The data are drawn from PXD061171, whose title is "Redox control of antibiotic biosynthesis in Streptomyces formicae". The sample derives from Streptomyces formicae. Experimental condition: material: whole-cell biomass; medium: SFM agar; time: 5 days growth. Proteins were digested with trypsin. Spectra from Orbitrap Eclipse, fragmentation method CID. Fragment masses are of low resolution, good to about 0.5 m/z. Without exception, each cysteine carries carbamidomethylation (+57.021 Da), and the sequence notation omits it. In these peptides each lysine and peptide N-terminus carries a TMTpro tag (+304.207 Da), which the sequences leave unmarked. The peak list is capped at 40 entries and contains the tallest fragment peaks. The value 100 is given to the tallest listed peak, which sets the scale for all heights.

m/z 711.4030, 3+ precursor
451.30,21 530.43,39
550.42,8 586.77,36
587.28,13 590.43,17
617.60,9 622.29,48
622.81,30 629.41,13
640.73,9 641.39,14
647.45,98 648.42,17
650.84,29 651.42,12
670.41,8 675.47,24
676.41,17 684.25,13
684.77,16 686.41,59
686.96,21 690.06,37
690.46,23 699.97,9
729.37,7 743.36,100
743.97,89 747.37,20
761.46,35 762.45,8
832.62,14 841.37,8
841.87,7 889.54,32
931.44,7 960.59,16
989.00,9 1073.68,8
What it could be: {"VM(+15.99)GWHQLAGANPVK": "99%"}
PTMs: oxidation on M2
Formula: C84[13C]14H156N22[15N]4O24S
Precursor mass error: +0.7 ppm
Share of listed intensity explained: 61%
From protein: beta-N-acetylhexosaminidase (KY5_2925c, A0A291Q8Z3)
Position in protein: 370-383
Species: Streptomyces formicae
Measured neutral mass: 2131.187 Da
Residues whose order the peaks leave open: V1-H5
Annotation: 451.30 y1, 530.43 b6++, 550.42 y2, 586.77 b7++, 590.43 b3-H2O, 622.29 b8++, 629.41 y3-H2O, 647.45 y3, 648.42 y3 13C, 650.84 b9++, 686.41 b10++, 743.36 b11++, 761.46 y4, 762.45 y4 13C, 832.62 y5 or b13-H2O++, 841.37 b13++, 889.54 y6, 931.44 b5, 960.59 y7, 1073.68 y8